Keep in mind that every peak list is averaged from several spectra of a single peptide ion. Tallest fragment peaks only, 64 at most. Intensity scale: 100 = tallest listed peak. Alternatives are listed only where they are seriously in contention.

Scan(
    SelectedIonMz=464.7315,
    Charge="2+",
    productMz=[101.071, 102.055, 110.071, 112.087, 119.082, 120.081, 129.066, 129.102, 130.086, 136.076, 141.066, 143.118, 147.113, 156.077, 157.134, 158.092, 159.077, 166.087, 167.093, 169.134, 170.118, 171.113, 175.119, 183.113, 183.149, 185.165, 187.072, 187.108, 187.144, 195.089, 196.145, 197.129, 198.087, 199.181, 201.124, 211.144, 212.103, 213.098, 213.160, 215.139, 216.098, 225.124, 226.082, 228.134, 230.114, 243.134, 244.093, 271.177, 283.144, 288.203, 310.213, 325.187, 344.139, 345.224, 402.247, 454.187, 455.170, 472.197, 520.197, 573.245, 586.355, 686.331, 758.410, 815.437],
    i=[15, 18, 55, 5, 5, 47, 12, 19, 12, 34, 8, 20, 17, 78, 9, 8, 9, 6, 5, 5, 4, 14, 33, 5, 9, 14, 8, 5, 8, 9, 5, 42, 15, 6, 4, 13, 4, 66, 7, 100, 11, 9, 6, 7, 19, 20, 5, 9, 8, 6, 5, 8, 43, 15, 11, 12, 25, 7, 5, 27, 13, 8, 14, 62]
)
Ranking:
* ELLTQMGH, near certain
Modified residues: none | Chemical formula: C39H65N11O13S | Theoretical neutral mass: 927.4484 Da | Cleavages seen: 6 of 7 | Taxon: Escherichia coli
Matched peaks: [(101.071, "imm(Q)"), (102.055, "a1"), (110.071, "imm(H)"), (156.077, "y1"), (195.089, "y2-H2O"), (212.103, "internal TQ-H2O"), (213.098, "y2"), (215.139, "a2"), (225.124, "b2-H2O"), (230.114, "internal TQ"), (243.134, "b2"), (344.139, "y3"), (454.187, "y4-H2O"), (455.170, "y4-NH3"), (472.197, "y4"), (573.245, "y5"), (686.331, "y6")]

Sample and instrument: Biological source: Escherichia coli. Fragmented using HCD.